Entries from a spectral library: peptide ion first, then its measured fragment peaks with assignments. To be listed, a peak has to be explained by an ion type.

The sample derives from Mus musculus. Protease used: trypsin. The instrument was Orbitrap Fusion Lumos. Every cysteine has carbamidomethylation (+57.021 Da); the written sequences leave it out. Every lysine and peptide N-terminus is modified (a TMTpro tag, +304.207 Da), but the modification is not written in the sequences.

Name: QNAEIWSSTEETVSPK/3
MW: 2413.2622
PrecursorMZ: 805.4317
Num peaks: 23
102.055 32 immonium E
159.092 426 immonium W
185.092 39 int(SP)
203.104 29 int(TE-CO)
213.088 65 int(TE-H2O)
231.098 78 int(TE)
274.690 79 y2++
305.216 98 intact tag
433.277 96 b1
451.322 308 y1
548.376 662 y2
617.393 45 y3-H2O
618.354 150 b3
635.407 488 y3
719.403 84 a4
747.399 906 b4
832.486 92 a5
835.523 63 y5
860.482 999 b5
1018.562 48 a6
1046.563 171 b6
1115.589 40 b7-H2O
1133.594 82 b7
Certainty: almost certain